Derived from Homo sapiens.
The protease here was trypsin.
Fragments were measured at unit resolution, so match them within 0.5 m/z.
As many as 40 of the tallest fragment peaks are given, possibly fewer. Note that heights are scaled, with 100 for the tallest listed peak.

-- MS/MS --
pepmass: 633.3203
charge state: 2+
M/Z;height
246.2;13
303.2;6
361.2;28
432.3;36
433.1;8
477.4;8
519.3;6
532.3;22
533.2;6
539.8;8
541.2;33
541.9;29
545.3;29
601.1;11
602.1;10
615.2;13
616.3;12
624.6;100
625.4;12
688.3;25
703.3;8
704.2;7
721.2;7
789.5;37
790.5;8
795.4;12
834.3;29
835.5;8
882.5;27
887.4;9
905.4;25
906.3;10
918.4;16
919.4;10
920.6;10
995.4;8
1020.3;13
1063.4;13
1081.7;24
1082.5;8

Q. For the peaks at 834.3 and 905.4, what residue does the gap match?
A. Delta = 71.1; match: alanine (A) (residue mass 71.0).

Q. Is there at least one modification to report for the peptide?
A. Yes (methylation on E6).

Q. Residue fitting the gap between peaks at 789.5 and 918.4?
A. Gap 128.9: glutamate (E), residue mass 129.0.

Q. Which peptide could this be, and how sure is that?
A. ALYETE(me)LADAR [high]

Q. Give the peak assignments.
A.
246.2 y2
361.2 y3
432.3 y4
433.1 y4 iso1
477.4 b4
541.2 y9^2
545.3 y5
624.6 prec-18^2
688.3 y6
703.3 b6-18
721.2 b6
789.5 y7
790.5 y7 iso1
834.3 b7
835.5 b7 iso1
887.4 b8-18
905.4 b8
906.3 b8 iso1
918.4 y8
919.4 y8 iso1
1020.3 b9
1063.4 y9-18 or a10
1081.7 y9
1082.5 y9 iso1

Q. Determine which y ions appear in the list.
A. y2, y3, y4, y5, y6, y7, y8 and y9.

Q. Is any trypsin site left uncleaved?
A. It has none.